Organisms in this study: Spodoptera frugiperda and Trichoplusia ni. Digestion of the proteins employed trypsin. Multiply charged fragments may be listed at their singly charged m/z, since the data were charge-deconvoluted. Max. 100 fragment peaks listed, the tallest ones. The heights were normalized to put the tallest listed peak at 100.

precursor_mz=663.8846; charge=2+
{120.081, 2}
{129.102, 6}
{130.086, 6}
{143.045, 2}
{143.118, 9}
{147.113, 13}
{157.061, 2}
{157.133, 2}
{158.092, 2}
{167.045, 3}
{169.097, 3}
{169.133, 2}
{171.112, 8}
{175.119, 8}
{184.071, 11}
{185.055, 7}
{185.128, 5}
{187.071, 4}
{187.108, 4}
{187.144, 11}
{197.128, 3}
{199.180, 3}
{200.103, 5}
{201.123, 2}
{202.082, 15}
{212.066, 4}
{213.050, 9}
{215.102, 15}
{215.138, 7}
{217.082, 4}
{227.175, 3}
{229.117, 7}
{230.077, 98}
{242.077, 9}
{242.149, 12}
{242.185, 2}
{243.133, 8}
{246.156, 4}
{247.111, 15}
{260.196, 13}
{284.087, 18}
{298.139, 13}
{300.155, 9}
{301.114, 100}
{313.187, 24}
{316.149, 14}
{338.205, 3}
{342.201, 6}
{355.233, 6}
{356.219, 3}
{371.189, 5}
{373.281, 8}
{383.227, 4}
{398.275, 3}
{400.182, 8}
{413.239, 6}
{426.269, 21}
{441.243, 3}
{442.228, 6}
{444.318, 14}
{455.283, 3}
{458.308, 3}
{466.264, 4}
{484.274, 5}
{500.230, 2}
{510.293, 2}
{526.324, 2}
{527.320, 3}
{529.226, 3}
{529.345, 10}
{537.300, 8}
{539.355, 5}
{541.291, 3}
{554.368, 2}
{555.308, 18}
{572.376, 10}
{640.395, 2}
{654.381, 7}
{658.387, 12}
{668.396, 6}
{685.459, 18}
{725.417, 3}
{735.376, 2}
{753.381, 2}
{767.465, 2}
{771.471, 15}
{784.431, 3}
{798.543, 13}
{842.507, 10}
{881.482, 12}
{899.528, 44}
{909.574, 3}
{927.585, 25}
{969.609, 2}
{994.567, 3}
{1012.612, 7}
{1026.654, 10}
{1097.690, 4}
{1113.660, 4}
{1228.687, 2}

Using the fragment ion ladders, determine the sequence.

The precursor, m/z 663.8846 with charge state 2+, has neutral mass 1325.755 Da.

y-ion ladder, read starting at the C-terminus, from H2O plus a proton (19.018):
y1 147.113: +128.095 = K
y2 260.196: +113.083 = L/I
y3 373.281: +113.085 = L/I
y4 444.318: +71.037 = A
y5 572.376: +128.058 = Q
y6 685.459: +113.083 = L/I
y7 798.543: +113.084 = L/I
y8 927.585: +129.042 = E
y9 1026.654: +99.069 = V
y10 1097.690: +71.036 = A
Final y -> MH+: 229.07 = tentatively D + N, order unknown

b fragments, read from the N-terminus, starting with one proton (1.007):
b2 230.077: +229.070 = tentatively D + N, order unknown
b3 301.114: +71.037 = A
b4 400.182: +99.068 = V
b5 529.226: +129.044 = E

These steps get as far as {229.070}AVELLQALLK, leaving the gaps open. L = Leu or Ile.

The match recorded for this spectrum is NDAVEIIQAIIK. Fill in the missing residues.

The gap of 229.070 is ND, calculated 229.070.
Total: 1325.755 Da calculated, 1325.755 Da from the precursor.

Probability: 99%
What each peak is: 147.113 [y1 +K], 260.196 [y2 +I], 373.281 [y3 +I], 444.318 [y4 +A], 572.376 [y5 +Q], 685.459 [y6 +I], 798.543 [y7 +I], 927.585 [y8 +E], 1026.654 [y9 +V], 1097.690 [y10 +A], 230.077 [b2 +ND], 301.114 [b3 +A], 400.182 [b4 +V], 529.226 [b5 +E], 129.102 [y1-H2O], 130.086 [y1-NH3], 242.185 [y2-H2O], 909.574 [y8-H2O], 212.066 [b2-H2O], 213.050 [b2-NH3], 284.087 [b3-NH3], 202.082 [a2], 143.118 [int(AV-CO)], 157.133 [int(AI-CO)], 171.112 [int(AV)], 185.128 [int(AI)], 187.071 [int(DA)], 199.180 [int(II-CO)], 200.103 [int(QA)], 201.123 [int(VE-CO)], 215.138 [int(EI-CO)], 227.175 [int(II)], 229.117 [int(VE)], 242.149 [int(IQ)], 243.133 [int(EI)], 300.155 [int(AVE)], 313.187 [int(IQA)], 338.205 [int(EII-H2O)], 342.201 [int(VEI)], 355.233 [int(IIQ)], 356.219 [int(EII)], 413.239 [int(AVEI)], 426.269 [int(IIQA)], 455.283 [int(VEII)], 484.274 [int(EIIQ)]